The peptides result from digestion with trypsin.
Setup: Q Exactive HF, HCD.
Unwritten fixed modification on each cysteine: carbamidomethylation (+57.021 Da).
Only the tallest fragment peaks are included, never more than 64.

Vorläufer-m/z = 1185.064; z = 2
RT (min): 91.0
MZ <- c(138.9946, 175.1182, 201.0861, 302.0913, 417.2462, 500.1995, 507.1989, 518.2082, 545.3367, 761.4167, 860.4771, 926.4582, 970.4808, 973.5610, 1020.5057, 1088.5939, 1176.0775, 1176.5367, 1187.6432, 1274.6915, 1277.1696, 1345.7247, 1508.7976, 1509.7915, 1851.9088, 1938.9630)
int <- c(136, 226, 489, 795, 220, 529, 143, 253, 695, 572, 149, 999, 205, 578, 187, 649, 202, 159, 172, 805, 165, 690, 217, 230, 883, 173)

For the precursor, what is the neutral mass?
2368.113 Da, the result of (m/z minus 1.00728) times 2.

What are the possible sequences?
AEETSPDMYASVDLVTDKLER (confidence 0.99)

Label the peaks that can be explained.
ion	m/z
y1	175.12
y3	417.25
y4	545.34
y6	761.42
y7	860.48
y8	973.56
y9	1088.59
y10	1187.64
y11	1274.69
y12	1345.72
y13	1508.80
y16	1851.91
y16++	926.46
y17	1938.96
y18++	1020.51
b2	201.09
b5	518.21
b5-H2O	500.20
prec-H2O++	1176.08
prec-NH3++	1176.54
y13 iso1	1509.79

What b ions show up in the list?
b2 and b5.

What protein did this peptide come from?
Ribosome hibernation promoting factor (hpf, A0A3Q8C8Y2, Liquorilactobacillus hordei), residues 67 to 87.

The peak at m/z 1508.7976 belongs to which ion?
The peak at m/z 1508.7976 belongs to y13, i.e. the last 13 residues (YASVDLVTDKLER), charge 1+.

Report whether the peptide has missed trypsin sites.
1 skipped, after K18.